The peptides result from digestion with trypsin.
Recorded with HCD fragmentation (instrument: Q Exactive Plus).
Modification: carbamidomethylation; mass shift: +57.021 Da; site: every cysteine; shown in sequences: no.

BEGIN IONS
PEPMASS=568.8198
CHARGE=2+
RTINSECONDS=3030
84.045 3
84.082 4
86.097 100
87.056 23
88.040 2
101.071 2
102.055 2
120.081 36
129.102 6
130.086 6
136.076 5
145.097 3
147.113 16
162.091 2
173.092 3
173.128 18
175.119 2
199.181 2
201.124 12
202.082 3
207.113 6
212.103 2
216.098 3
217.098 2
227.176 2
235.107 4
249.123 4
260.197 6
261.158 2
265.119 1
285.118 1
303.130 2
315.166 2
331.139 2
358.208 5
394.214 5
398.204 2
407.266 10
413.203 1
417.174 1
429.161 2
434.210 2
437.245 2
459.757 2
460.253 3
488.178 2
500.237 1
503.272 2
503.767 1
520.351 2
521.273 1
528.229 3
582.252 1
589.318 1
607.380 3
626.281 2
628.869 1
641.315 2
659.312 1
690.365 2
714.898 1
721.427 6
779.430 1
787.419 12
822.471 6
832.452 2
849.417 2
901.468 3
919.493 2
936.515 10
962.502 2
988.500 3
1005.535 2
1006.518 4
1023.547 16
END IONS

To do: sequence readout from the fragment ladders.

Precursor m/z = 568.8198, charge = 2+, neutral mass = 1135.625 Da.

The y series is read from the C-terminus and starts from water plus a proton (19.018):
y1 147.113: +128.095 = K
y2 260.197: +113.084 = L/I
y3 407.266: +147.069 = F
y4 520.351: +113.085 = L/I
y5 607.380: +87.029 = S
y6 721.427: +114.047 = N
y7 822.471: +101.044 = T
y8 936.515: +114.044 = N
y9 1023.547: +87.032 = S
What remains between the final y ion and the whole peptide (MH+)? 113.09 = L/I

b series read N-terminus first; origin at a proton (1.007):
b2 201.124: +200.117 = a mass that would fit L/I + S, or T + V
b3 315.166: +114.042 = N

The match is the peptide ISNTNSIFIK. Its calculated mass is 1135.624 Da. The ladders do not distinguish L from I.

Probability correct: 0.99
Peak assignments:
84.082  imm. K-NH3
86.097  imm. L/I
87.056  imm. N
120.081  imm. F
129.102  y1-H2O+
130.086  y1-NH3+
147.113  y1+
173.128  a2+
201.124  b2+
202.082  internal SN
216.098  internal NT
260.197  y2+
261.158  internal IF
285.118  internal SNT-H2O
303.130  internal SNT
315.166  b3+
398.204  b4-H2O+
407.266  y3+
417.174  internal SNTN
459.757  y8-H2O++
460.253  y8-NH3++
503.272  y9-H2O++
503.767  y9-NH3++
520.351  y4+
607.380  y5+
721.427  y6+
822.471  y7+
919.493  y8-NH3+
936.515  y8+
1005.535  y9-H2O+
1006.518  y9-NH3+
1023.547  y9+